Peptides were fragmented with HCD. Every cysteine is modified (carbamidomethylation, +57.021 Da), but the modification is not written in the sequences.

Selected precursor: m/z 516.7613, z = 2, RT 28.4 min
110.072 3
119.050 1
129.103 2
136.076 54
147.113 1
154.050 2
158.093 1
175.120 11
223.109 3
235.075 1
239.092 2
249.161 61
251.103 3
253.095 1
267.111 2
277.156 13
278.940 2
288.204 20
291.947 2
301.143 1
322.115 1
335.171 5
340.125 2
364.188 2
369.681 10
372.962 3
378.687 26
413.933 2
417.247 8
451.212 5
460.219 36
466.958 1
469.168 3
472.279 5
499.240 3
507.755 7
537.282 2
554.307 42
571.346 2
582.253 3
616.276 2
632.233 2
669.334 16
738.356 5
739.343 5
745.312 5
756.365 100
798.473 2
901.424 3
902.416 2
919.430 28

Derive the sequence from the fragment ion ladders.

At charge 2+, a precursor m/z of 516.7613 gives a neutral mass of 1031.508 Da.

y-ion ladder, read starting at the C-terminus, from H2O plus a proton (19.018):
y1 175.120: +156.102 = R
y2 288.204: +113.084 = L/I
y3 417.247: +129.043 = E
y4 554.307: +137.060 = H
y5 669.334: +115.027 = D
y6 756.365: +87.031 = S
y7 919.430: +163.065 = Y
Delta (MH+ - last y): 113.09 = L/I

b series, N-terminal end first, starting from the mass of a proton (1.007):
b2 277.156: +276.149 = a gap that could be L/I + Y
b3 364.188: +87.032 = S
b5 616.276: +252.088 = a gap that could be D + H
b6 745.312: +129.036 = E
From the last b ion to the whole peptide (MH+, less water): 269.19 = a gap that could be L/I + R

With a calculated mass of 1031.504 Da, LYSDHELR is the matched peptide. The mass differences alone cannot distinguish L from I.

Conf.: 99%
Identified fragments: 110.072 imm(H), 136.076 imm(Y), 158.093 y1-NH3, 175.120 y1, 223.109 YS-CO internal, 249.161 a2, 251.103 YS internal, 253.095 DH internal, 267.111 HE internal, 277.156 b2, 288.204 y2, 322.115 SDH-H2O internal, 335.171 y5^2, 340.125 SDH internal, 364.188 b3, 369.681 y6-H2O^2, 378.687 y6^2, 417.247 y3, 451.212 y7-H2O^2, 460.219 y7^2, 469.168 SDHE internal, 507.755 precursor-H2O^2, 537.282 y4-NH3, 554.307 y4, 616.276 b5, 669.334 y5, 738.356 y6-H2O, 739.343 y6-NH3, 745.312 b6, 756.365 y6, 901.424 y7-H2O, 919.430 y7